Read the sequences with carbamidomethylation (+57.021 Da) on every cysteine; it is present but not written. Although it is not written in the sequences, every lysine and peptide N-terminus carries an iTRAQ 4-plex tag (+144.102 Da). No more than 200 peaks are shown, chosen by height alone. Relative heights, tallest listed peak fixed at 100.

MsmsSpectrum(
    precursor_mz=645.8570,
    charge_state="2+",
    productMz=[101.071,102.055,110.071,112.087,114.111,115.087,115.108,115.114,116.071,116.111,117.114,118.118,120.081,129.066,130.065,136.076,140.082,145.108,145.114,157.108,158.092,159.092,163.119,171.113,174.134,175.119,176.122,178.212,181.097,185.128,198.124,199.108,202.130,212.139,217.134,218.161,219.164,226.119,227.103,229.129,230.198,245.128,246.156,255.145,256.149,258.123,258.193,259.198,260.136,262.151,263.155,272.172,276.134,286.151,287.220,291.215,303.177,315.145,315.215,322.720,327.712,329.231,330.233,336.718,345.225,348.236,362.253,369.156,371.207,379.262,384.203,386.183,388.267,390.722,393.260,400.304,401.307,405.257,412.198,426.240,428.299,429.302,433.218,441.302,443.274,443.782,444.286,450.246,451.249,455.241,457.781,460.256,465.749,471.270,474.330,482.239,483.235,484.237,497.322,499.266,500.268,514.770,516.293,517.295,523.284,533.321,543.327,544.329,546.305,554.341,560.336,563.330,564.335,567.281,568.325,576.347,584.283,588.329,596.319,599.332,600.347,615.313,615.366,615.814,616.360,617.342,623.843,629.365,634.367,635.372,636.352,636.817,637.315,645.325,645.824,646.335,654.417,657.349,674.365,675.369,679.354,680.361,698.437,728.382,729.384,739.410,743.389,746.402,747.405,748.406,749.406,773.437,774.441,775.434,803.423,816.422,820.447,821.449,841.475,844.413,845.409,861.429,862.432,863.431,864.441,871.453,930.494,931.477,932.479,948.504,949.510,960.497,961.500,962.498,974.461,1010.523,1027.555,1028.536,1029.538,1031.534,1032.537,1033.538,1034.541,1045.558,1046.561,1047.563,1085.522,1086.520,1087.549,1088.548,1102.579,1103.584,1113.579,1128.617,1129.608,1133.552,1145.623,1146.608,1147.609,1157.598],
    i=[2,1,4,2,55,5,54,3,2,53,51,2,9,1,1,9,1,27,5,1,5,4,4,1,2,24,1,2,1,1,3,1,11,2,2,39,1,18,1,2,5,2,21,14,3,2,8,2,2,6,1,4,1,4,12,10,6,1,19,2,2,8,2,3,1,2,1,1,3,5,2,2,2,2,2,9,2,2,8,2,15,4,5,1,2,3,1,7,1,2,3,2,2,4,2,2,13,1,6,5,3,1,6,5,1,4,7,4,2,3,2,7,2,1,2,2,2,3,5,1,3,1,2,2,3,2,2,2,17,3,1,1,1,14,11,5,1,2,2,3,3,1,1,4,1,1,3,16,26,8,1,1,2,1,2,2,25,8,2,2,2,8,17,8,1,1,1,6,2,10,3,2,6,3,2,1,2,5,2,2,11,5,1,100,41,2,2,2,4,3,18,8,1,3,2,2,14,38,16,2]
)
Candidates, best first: {"TPQWALFGAR": "99%"}
PTMs: only the fixed ones
Formula: C58[13C]3H91N16[15N]O14
Theoretical neutral mass: 1289.7002 Da
Error: -0.6 ppm
Share of listed intensity explained: 56%
Backbone bonds with an ion: 9 of 9
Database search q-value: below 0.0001
From protein: S-adenosyl-L-methionine-dependent tRNA 4-demethylwyosine synthase TYW1 (Tyw1, Q8BJM7)
Residues: 689-698
Taxon: Mus musculus
Peak annotations: 101.071 [immonium Q]; 112.087 [immonium R-17]; 114.111 [reporter]; 115.108 [reporter]; 115.114 [reporter]; 116.111 [reporter]; 117.114 [reporter]; 118.118 [reporter 13C]; 120.081 [immonium F]; 129.066 [internal GA]; 145.108 [cleaved tag]; 157.108 [y1-18]; 158.092 [y1-17]; 159.092 [immonium W]; 175.119 [y1]; 176.122 [y1 13C]; 185.128 [internal AL]; 198.124 [internal PQ-28]; 218.161 [a1]; 219.164 [a1 13C]; 226.119 [internal PQ]; 229.129 [y2-17]; 246.156 [b1]; 258.123 [internal WA]; 276.134 [internal FGA]; 286.151 [y3-17]; 303.177 [y3]; 315.145 [internal QW]; 315.215 [a2]; 371.207 [internal WAL]; 386.183 [internal QWA]; 412.198 [internal PQW]; 433.218 [y4-17]; 443.274 [a3]; 450.246 [y4]; 451.249 [y4 13C]; 471.270 [b3]; 483.235 [internal PQWA]; 484.237 [internal PQWA 13C]; 499.266 [internal QWAL]; 500.268 [internal QWAL 13C]; 514.770 [y9-17^2+]; 523.284 [y9^2+]; 546.305 [y5-17]; 563.330 [y5]; 564.335 [y5 13C]; 596.319 [internal PQWAL]; 617.342 [y6-17]; 634.367 [y6]; 635.372 [y6 13C]; 657.349 [b4]; 728.382 [b5]; 729.384 [b5 13C]; 743.389 [internal PQWALF]; 803.423 [y7-17]; 820.447 [y7]; 821.449 [y7 13C]; 841.475 [b6]; 931.477 [y8-17]; 932.479 [y8-17 13C]; 948.504 [y8]; 949.510 [y8 13C]; 1027.555 [b8-18]; 1028.536 [b8-17]; 1029.538 [b8-17 13C]; 1045.558 [b8]; 1046.561 [b8 13C]; 1047.563 [b8 13C2]

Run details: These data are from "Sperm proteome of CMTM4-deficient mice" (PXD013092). In terms of species, the sample is from Mus musculus. Proteolysis was carried out with trypsin. Instrument: Q Exactive.